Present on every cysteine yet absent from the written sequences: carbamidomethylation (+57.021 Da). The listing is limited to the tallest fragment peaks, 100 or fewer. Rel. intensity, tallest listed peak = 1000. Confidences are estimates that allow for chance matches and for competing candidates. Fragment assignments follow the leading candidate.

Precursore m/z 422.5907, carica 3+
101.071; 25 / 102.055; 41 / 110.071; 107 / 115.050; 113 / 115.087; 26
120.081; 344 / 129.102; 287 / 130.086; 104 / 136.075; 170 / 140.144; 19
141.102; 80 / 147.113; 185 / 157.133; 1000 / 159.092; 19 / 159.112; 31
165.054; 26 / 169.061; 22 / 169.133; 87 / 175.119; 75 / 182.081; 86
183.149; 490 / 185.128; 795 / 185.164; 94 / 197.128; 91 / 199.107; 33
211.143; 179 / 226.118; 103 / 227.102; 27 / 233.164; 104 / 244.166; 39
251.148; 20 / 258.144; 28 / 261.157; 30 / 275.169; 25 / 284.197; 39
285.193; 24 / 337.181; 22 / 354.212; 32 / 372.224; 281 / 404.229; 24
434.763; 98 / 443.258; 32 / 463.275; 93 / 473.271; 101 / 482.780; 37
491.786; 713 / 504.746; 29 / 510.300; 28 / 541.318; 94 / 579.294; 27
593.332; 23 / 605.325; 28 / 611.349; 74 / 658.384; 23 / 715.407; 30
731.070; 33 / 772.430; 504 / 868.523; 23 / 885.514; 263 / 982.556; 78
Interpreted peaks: y1 +K 147.113 | y2 +Q 275.169 | y3 +P 372.224 | y4 +T 473.271 | y5 +K[GG] 715.407 | y6 +G 772.430 | y7 +L 885.514 | y7++ 443.258 | y8 +P 982.556 | y8++ 491.786 | y9++ +V 541.318 | b2 +AL 185.128 | b3 +V 284.197 | y1-H2O 129.102 | y1-NH3 130.086 | y2-NH3 258.144 | y3-H2O 354.212 | y8-H2O++ 482.780 | a2 157.133 | internal VP-CO 169.133 | internal PL-CO 183.149 | internal VP 197.128 | internal TP 199.107 | internal PL 211.143 | internal PQ 226.118 | internal PLGK[GG] 510.300 | internal PLGK[GG]T 611.349 | imm(Q) 101.071
Best candidate: ALVPLGK[GG]TPQK (firm)
Calculated monoisotopic mass: 1264.7503 Da; Precursor mass error: -0.0 ppm; Matched intensity: 75%; Backbone bonds with an ion: 9 of 10; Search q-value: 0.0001; Organism: Mus musculus; Order not shown by the fragments: A1-L2

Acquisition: The sample is from Mus musculus. Sample details: material: macrophages; treatment: interleukin-4; extract: K-ε-GG ubiquitin remnant peptide enrichment. Digestion enzyme: trypsin. Measured on Q Exactive (HCD).